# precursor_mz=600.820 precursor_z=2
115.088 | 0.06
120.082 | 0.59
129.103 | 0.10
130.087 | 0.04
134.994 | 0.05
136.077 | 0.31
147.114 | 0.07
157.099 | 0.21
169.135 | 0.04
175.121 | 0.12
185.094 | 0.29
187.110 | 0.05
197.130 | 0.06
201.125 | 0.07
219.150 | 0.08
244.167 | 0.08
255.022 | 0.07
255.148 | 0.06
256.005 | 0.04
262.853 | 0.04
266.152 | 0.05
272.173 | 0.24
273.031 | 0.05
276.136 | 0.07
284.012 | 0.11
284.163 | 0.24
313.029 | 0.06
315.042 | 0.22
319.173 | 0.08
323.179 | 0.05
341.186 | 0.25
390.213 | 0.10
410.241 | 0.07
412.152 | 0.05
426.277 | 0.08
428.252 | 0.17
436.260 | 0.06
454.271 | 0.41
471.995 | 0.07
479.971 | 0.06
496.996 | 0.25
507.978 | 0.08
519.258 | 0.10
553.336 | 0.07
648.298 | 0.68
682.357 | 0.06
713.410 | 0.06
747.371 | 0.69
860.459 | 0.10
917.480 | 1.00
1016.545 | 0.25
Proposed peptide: SPVGLVEEAGSR (firm)
Modified residues: none
Monoisotopic mass: 1199.6146 Da
Matched intensity: 60%
Backbone bonds with an ion: 9 of 11
Organism: Homo sapiens
Observed mass: 1199.625 Da
Order taken from the database: S1-P2, G10-S11
What each peak is: 175.121: y1, 319.173: y3, 390.213: y4, 519.258: y5, 648.298: y6, 747.371: y7, 860.459: y8, 917.480: y9, 1016.545: y10, 185.094: b2, 284.163: b3, 341.186: b4, 454.271: b5, 553.336: b6, 266.152: b3-H2O, 323.179: b4-H2O, 436.260: b5-H2O, 157.099: a2, 426.277: a5, 169.135: int PV-CO, 197.130: int PV

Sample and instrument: organism=Homo sapiens. MS2 fragmentation method: HCD.